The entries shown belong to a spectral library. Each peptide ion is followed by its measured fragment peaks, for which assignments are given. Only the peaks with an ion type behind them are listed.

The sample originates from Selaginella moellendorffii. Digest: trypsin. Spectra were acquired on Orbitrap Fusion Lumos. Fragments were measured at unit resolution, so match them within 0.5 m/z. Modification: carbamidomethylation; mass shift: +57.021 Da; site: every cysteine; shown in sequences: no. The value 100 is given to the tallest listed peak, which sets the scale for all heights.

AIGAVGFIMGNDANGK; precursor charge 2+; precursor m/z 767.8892
384.4	14	a5+
412.4	12	b5+
616.5	26	b7+
618.5	18	y6+
675.5	91	y7+
676.4	51	y7+ iso1
729.6	37	b8+
732.8	13	y15++
759.3	62	precursor-H2O++
806.5	61	y8+
842.7	14	b9-H2O+
843.7	9	b9-H2O+ iso1
860.6	34	b9+
861.6	24	b9+ iso1
917.7	10	b10+
919.6	48	y9+
920.6	31	y9+ iso1
1066.8	24	y10+
1123.7	100	y11+
1124.8	85	y11+ iso1
1217.8	9	b13+
1222.9	28	y12+
1223.9	17	y12+ iso1
1331.9	10	b14+
Confidence: firm

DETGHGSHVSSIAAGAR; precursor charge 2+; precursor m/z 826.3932
512.4	11	a5+
522.4	9	b5-H2O+
625.5	37	y13++
645.6	10	y7+
654.0	11	y14++
684.4	25	b7+
732.6	36	y8+
733.7	11	y8+ iso1
769.0	31	y16++
803.5	15	b8-H2O+
817.7	100	precursor-H2O++
920.6	31	b9+
968.7	38	y10+
1112.7	55	y12+
1113.8	12	y12+ iso1
1207.8	15	b12+
1349.8	11	b14+
1350.9	8	b14+ iso1
Confidence: firm